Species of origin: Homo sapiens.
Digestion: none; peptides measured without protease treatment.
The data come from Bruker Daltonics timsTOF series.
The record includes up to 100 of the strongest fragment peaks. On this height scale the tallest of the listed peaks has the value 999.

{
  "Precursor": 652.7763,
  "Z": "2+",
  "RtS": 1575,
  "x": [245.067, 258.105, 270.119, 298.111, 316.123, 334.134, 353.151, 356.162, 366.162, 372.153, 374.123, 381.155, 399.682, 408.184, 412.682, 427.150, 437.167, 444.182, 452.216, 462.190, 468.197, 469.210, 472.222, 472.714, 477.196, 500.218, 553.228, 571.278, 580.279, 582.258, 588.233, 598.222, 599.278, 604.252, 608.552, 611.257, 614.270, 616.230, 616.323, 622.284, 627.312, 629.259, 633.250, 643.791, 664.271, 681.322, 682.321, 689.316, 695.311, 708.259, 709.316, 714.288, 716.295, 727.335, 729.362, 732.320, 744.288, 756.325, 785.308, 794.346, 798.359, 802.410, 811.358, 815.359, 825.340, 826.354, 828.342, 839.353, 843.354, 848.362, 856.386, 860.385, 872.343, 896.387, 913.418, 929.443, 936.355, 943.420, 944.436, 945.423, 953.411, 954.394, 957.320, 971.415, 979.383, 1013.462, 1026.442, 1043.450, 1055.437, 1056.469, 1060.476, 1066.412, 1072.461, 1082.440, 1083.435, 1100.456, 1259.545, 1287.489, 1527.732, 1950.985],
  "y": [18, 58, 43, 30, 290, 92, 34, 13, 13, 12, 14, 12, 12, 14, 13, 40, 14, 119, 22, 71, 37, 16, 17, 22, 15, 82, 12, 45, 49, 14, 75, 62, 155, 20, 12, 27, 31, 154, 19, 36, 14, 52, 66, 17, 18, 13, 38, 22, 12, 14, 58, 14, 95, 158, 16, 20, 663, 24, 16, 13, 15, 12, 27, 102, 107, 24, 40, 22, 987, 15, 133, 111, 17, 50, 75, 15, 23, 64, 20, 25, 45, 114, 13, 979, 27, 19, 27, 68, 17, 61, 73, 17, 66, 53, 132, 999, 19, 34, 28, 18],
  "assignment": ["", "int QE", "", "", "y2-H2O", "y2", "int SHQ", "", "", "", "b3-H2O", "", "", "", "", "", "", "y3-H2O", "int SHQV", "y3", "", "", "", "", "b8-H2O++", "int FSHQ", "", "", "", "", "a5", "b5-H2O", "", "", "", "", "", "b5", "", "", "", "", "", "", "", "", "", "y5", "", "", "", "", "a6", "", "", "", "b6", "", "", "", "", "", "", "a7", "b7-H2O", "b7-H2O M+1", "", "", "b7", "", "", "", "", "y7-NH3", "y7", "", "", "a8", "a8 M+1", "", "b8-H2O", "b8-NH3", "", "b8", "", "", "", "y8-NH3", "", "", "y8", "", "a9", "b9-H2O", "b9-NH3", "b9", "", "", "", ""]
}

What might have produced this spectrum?
DEFSHQVQEW
Match confidence: very high, 99%

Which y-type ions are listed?
y2, y3, y5, y7 and y8.

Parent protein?
Transcription elongation factor SPT6 (SUPT6H, Q7KZ85), residues 696 to 705.

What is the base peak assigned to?
The identity of the m/z 1100.456 peak is b9: the first 9 residues (DEFSHQVQE), charge 1+.

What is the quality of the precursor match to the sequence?
The calculated value is m/z 652.7807, and the resulting error is -6.8 ppm.